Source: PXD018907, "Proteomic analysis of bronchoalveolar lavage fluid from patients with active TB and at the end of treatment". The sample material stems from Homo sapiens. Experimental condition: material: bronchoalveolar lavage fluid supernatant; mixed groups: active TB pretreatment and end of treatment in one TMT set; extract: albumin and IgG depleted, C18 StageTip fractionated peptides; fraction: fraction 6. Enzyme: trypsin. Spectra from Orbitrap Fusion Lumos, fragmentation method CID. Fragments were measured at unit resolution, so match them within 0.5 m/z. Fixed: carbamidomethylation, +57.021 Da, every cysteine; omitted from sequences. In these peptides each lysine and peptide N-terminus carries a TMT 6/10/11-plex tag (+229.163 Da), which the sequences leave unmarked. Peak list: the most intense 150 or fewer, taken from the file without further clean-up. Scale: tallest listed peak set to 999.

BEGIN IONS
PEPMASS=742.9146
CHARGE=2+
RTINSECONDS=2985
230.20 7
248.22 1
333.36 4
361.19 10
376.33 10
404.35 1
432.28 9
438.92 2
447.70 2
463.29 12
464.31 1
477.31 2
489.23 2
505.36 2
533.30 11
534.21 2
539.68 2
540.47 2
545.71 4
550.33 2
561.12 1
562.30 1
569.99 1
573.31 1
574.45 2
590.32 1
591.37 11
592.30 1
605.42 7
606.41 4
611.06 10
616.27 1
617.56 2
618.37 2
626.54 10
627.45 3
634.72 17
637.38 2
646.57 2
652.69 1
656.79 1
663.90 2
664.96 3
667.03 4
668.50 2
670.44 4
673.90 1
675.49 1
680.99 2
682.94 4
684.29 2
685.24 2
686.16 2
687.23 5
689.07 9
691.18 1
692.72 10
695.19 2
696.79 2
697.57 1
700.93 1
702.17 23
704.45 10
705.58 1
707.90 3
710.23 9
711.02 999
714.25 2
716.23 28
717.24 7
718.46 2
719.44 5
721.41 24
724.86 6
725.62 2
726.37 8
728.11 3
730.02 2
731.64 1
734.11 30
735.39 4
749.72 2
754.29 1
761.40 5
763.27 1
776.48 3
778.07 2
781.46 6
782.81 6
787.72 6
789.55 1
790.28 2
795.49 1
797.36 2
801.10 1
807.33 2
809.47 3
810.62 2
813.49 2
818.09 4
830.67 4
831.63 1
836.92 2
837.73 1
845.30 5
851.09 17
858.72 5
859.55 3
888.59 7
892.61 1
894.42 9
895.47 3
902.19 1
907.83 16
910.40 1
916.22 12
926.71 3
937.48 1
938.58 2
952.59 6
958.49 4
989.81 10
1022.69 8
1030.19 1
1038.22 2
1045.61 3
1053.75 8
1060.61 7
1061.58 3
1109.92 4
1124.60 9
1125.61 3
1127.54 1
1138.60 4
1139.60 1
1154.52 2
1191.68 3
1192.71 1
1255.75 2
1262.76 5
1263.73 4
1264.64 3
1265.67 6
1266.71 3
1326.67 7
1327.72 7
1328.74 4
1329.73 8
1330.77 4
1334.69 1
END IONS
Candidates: {"MATTM[Oxidation]IQSK": 0.90}
Modifications: oxidation on M5
Elemental formula: C57[13C]8H115N13[15N]2O19S2
Precursor error: +0.2 ppm
Intensity explained: 2%
Backbone bonds with an ion: 0 of 8
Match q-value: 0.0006
Protein match: Inter-alpha-trypsin inhibitor heavy chain H2 (ITIH2, P19823)
Taxon: Homo sapiens
Observed mass: 1483.815 Da
Fragment annotation: 734.11 p-H2O++